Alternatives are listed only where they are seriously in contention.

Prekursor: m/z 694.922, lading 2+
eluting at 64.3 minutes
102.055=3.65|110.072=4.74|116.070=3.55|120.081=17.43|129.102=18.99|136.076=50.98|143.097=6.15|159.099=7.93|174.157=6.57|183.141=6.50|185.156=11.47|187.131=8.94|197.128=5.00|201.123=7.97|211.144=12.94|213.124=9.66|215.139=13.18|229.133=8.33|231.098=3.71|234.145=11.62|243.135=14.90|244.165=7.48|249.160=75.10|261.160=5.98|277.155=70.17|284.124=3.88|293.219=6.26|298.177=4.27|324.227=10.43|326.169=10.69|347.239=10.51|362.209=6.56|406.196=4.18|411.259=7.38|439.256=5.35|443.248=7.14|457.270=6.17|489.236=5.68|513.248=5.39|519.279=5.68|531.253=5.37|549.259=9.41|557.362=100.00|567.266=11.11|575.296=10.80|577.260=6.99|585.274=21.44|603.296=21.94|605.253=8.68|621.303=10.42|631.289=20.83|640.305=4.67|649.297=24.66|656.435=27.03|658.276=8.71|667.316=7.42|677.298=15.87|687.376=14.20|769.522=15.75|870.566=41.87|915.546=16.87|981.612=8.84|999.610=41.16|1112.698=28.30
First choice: IYIETIVPLISK 0.99
Mods: none
Formula: C67H113N13O18
Calculated mass: 1387.8327 Da
Intensity explained: 59%
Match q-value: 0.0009
Identified fragments: 102.055: imm(E); 129.102: y1-H2O; 136.076: imm(Y); 197.128: internal VP; 201.123: internal IS; 211.144: internal PL; 215.139: internal TI; 231.098: internal ET; 234.145: y2; 243.135: internal IE; 249.160: a2; 277.155: b2; 324.227: internal PLI; 406.196: internal YIE; 411.259: internal TIVP; 443.248: internal ETIV; 519.279: b4; 557.362: y5; 656.435: y6; 769.522: y7; 870.566: y8; 999.610: y9; 1112.698: y10

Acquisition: Protease for the digest: trypsin.